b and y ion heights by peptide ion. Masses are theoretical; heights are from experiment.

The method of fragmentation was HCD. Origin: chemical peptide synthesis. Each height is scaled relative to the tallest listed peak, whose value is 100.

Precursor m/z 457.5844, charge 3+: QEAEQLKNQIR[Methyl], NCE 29
189.135 23 y1
258.108 11 b2
302.219 18 y2
329.146 13 b3
336.711 30 y5 2+
393.253 16 y6 2+
430.277 20 y3
521.804 44 y8 2+
544.320 100 y4
557.322 100 y9 2+
621.844 15 y10 2+
672.415 46 y5
785.499 20 y6

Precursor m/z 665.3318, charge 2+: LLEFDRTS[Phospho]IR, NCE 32
175.119 100 y1
227.175 75 b2
288.203 99 y2
356.218 17 b3
774.414 14 b6
827.377 7 y6
974.445 19 y7
1103.488 18 y8

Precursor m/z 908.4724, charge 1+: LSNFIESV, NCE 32
118.086 3 y1
201.123 8 b2
205.118 7 y2
315.166 85 b3
334.161 5 y3
447.245 2 y4
462.235 100 b4
575.319 15 b5
704.361 7 b6

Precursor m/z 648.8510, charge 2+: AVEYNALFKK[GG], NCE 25
171.113 100 b2
261.156 39 y1
300.155 79 b3
389.251 60 y2
417.745 2 y6 2+
463.219 16 b4
499.277 9 y7 2+
536.319 89 y3
563.798 57 y8 2+
577.262 14 b5
613.332 15 y9 2+
648.299 35 b6
720.440 71 y5
761.383 12 b7
834.483 96 y6
908.451 8 b8
997.547 90 y7
1036.546 3 b9
1126.589 73 y8

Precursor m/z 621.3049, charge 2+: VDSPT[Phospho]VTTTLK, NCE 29
147.113 41 y1
215.103 61 b2
260.197 17 y2
302.135 17 b3
462.292 21 y4
470.741 100 y8 2+
514.257 60 y9 2+
563.340 71 y5
662.408 33 y6
940.475 22 y8
1027.507 31 y9
1142.534 18 y10

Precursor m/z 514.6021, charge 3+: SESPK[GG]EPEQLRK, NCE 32
147.113 2 y1
217.082 54 b2
303.214 3 y2
304.114 8 b3
385.730 18 y6 2+
416.298 5 y3
450.251 2 y7 2+
544.357 13 y4
571.320 14 y8 2+
619.846 100 y9 2+
663.362 74 y10 2+
673.399 6 y5
727.884 2 y11 2+
770.452 52 y6
899.495 19 y7
1141.632 5 y8

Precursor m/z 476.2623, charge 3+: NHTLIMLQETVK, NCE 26
147.113 12 y1
246.181 6 y2
252.109 16 b2
347.229 12 y3
353.157 12 b3
355.686 3 b6 2+
359.211 14 y6 2+
424.731 7 y7 2+
466.241 65 b4
476.271 96 y4
579.325 100 b5
604.330 83 y5
710.365 58 b6
717.414 83 y6
823.449 6 b7
848.455 43 y7

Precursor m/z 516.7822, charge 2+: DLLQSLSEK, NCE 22
147.113 4 y1
229.118 100 b2
276.155 3 y2
342.202 33 b3
346.185 3 y6 2+
363.187 17 y3
402.727 66 y7 2+
459.269 4 y8 2+
470.261 8 b4
476.271 7 y4
557.293 4 b5
563.304 52 y5
670.377 2 b6
691.362 95 y6
804.446 97 y7

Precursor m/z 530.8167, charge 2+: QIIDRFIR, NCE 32
175.119 68 y1
242.150 15 b2
288.203 7 y2
296.190 100 y4 2+
353.703 3 y5 2+
355.234 2 b3
387.219 1 b6 2+
410.245 6 y6 2+
435.271 15 y3
443.761 1 b7 2+
466.787 6 y7 2+
470.261 6 b4
591.373 22 y4
626.362 5 b5
706.399 4 y5
773.430 7 b6
819.484 7 y6
886.515 24 b7

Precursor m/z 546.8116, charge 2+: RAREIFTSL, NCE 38
132.102 64 y1
219.134 100 y2
228.146 7 b2
257.148 82 b4 2+
313.690 21 b5 2+
320.182 7 y3
384.247 20 b3
387.224 26 b6 2+
437.748 30 b7 2+
468.761 10 y8 2+
481.264 46 b8 2+
513.289 8 b4
626.373 10 b5
773.442 7 b6
936.515 23 y8

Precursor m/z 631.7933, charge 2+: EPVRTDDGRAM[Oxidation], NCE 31
166.053 7 y1
237.090 8 y2
450.213 44 y4
513.752 13 b9 2+
518.746 2 y9 2+
549.270 9 b10 2+
565.240 18 y5
567.272 100 y10 2+
698.347 17 b6
781.315 7 y7
813.374 45 b7

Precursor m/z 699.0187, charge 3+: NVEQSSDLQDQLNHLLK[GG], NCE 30
214.119 68 b2
244.166 3 y3 2+
261.156 100 y1
343.161 24 b3
374.240 31 y2
471.220 5 b4
487.324 8 y3
547.801 2 y8 2+
558.252 3 b5
611.831 3 y9 2+
624.383 15 y4
668.373 6 y10 2+
725.886 4 y11 2+
738.426 24 y5
760.311 6 b7
769.402 8 y12 2+
812.918 23 y13 2+
851.510 15 y6
876.947 7 y14 2+
979.568 8 y7
991.003 3 y16 2+
1094.595 34 y8
1222.654 12 y9
1335.738 7 y10
1624.829 3 y13

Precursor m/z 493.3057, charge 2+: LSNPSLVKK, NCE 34
147.113 17 y1
201.123 24 b2
275.208 20 y2
315.166 3 b3
336.226 20 y6 2+
374.276 12 y3
393.248 11 y7 2+
412.219 5 b4
436.764 8 y8 2+
487.360 6 y4
499.251 4 b5
574.392 13 y5
671.445 100 y6
785.488 34 y7
839.499 1 b8
872.520 47 y8

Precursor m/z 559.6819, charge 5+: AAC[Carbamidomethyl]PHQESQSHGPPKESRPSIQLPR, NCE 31
143.081 53 b2
175.119 17 y1
272.172 9 y2
303.112 23 b3
385.256 6 y3
502.291 36 y13 3+
513.314 6 y4
521.298 30 y14 3+
527.312 70 y9 2+
537.224 4 b5
566.985 13 y15 3+
591.833 23 y10 2+
595.995 21 y16 3+
638.682 8 y17 3+
662.306 4 b18 3+
665.282 4 b6
667.692 28 y18 3+
694.657 8 b19 3+
704.407 45 y12 2+
710.707 38 y19 3+
752.933 74 y13 2+
781.444 100 y14 2+
799.079 47 y21 3+
810.483 11 y7
831.430 43 y22 3+
849.974 8 y15 2+
893.490 8 y16 2+
1001.035 6 y18 2+